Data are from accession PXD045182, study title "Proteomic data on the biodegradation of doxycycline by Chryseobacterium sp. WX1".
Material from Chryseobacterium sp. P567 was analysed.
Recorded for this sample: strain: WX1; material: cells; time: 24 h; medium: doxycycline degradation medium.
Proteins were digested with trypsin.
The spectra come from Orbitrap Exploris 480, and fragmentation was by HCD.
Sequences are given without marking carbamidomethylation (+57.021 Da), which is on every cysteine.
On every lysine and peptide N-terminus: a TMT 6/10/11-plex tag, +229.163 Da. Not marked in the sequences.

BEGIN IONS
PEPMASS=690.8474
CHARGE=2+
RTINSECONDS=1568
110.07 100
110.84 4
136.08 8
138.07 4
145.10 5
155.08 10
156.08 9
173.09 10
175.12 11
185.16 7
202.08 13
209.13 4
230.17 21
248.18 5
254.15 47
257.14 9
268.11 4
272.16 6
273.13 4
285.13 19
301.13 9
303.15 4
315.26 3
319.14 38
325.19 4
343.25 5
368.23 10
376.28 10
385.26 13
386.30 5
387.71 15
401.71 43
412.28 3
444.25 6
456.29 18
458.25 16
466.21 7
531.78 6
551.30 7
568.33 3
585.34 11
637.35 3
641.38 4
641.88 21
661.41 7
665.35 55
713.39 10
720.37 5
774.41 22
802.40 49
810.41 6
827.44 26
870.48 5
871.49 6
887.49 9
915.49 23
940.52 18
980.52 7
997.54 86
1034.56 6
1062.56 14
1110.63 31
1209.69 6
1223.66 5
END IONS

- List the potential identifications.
  TGYNHLFHY (0.95)

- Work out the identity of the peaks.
  319.14 (y2); 466.21 (y3); 551.30 (b3); 665.35 (b4); 802.40 (b5); 401.71 (b5 2+); 915.49 (b6); 458.25 (b6 2+); 1062.56 (b7); 531.78 (b7 2+); 301.13 (y2-H2O); 637.35 (a4); 774.41 (a5); 887.49 (a6); 1034.56 (a7); 110.07 (immonium H); 136.08 (immonium Y); 230.17 (tag ion)